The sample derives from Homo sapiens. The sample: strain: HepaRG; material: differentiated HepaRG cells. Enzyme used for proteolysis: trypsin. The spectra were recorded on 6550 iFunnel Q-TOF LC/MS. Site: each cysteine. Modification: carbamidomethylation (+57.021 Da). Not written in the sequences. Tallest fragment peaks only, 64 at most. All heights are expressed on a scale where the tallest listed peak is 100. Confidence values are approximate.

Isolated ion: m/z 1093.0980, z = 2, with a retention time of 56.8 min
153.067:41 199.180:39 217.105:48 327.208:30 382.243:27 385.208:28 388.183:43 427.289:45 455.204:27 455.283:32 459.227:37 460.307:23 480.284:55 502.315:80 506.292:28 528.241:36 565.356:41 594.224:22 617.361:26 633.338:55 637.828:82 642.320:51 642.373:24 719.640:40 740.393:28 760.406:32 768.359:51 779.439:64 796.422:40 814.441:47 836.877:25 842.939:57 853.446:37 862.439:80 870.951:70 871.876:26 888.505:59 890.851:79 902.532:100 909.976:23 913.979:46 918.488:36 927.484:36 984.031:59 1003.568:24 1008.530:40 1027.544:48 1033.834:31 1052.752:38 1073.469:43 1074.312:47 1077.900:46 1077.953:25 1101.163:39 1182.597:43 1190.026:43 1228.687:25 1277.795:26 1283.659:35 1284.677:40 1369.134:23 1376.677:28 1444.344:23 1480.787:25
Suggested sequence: VPIPWVSGTSASTPVFGGILSL, 0.60
Peak annotations: 502.32 is y5, 902.53 is y9, 1003.57 is y10 +T, 779.44 is b7, 1182.60 is b12, 1283.66 is b13 +T, 427.29 is y4-H2O